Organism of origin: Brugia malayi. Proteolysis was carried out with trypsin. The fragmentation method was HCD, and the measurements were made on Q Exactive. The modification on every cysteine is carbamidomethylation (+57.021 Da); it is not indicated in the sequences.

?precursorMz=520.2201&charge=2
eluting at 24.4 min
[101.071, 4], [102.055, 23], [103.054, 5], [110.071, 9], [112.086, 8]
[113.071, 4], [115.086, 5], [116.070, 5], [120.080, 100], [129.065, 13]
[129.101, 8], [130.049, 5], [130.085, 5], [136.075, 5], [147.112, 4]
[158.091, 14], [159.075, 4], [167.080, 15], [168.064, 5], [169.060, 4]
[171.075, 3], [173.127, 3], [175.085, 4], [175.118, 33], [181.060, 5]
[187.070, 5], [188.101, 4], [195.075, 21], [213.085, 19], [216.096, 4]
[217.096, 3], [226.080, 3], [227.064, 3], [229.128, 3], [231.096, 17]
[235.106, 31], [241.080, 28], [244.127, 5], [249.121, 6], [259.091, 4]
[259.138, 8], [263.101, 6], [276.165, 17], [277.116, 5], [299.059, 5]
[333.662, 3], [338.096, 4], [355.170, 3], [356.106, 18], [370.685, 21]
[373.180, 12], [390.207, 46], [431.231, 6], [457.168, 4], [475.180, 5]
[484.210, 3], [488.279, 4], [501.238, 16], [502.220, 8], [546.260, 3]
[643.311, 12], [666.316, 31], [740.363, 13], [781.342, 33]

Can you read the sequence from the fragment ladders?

At charge 2+, a precursor m/z of 520.2201 gives a neutral mass of 1038.426 Da.

The y series goes from the C-terminus, and its starting value is water plus a proton (19.018):
y1 175.118: +156.100 = R
y2 276.165: +101.047 = T
y3 390.207: +114.042 = N
y5 666.316: +276.109 = a gap that fits E + F (order open)
y6 781.342: +115.026 = D
The last y ion falls 258.09 short of MH+, which corresponds to possibly E + E

These steps get as far as [258.09 Da]D[276.109 Da]NTR, leaving the gaps open.

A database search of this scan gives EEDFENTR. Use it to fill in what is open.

258.09: EE, 258.085 by calculation
276.109: FE, 276.111 by calculation
Total: 1038.425 Da calculated, 1038.426 Da from the precursor.

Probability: 98%
Peak identities:
102.055	a1
112.086	immonium R-NH3
120.080	immonium F
158.091	y1-NH3
175.118	y1
188.101	NT-CO internal
216.096	NT internal
231.096	a2
235.106	DF-CO internal
241.080	b2-H2O
249.121	FE-CO internal
259.091	b2
259.138	y2-NH3
263.101	DF internal
276.165	y2
277.116	FE internal
333.662	y5++
356.106	b3-H2O
373.180	y3-NH3
390.207	y3
501.238	y4-H2O
502.220	y4-NH3
666.316	y5
781.342	y6